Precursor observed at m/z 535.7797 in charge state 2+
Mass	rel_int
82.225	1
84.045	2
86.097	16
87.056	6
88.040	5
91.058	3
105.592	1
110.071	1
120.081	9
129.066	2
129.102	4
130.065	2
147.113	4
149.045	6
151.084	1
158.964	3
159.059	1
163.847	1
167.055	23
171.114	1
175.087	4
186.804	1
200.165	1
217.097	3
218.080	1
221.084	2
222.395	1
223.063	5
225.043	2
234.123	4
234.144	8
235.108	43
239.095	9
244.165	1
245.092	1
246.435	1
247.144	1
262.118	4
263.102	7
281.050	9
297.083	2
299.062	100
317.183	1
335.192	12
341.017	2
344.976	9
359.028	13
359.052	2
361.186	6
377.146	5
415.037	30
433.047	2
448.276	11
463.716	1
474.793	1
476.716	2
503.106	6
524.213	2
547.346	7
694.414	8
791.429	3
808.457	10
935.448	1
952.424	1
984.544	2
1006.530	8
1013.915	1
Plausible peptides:
1. DFNFVITSK: confident
Calculated mass: 1069.5444 Da; Error: +0.4 ppm; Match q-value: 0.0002; Protein: Multifunctional fusion protein (rpoA, A0A060HJ87); Taxon: Nitrososphaera viennensis; Order taken from the database: D1-F2
Fragment annotation: 235.11 is a2, 86.10 is imm L/I, 335.19 is y3, 448.28 is y4, 808.46 is y7, 120.08 is imm F, 234.14 is y2, 694.41 is y6, 263.10 is b2, 547.35 is y5, 361.19 is int. NFV, 87.06 is imm N, 88.04 is a1, 377.15 is b3, 147.11 is y1, 129.10 is y1-H2O, 791.43 is y7-NH3, 524.21 is b4, 245.09 is b2-H2O, 317.18 is y3-H2O

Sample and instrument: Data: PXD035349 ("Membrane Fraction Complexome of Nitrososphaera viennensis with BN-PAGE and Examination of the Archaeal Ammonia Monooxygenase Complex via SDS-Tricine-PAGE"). The sample was prepared from Nitrososphaera viennensis EN76. Recorded for this sample: strain: EN76; material: membrane fraction; medium: freshwater medium with ammonium chloride and pyruvate; setting: continuous bioreactor culture; extract: n-dodecyl-beta-D-maltoside solubilised membrane proteins, gel bands. The peptides come from proteins digested with trypsin. Acquisition instrument: Q Exactive HF. Charge deconvolution was applied to those fragments whose charge was readable.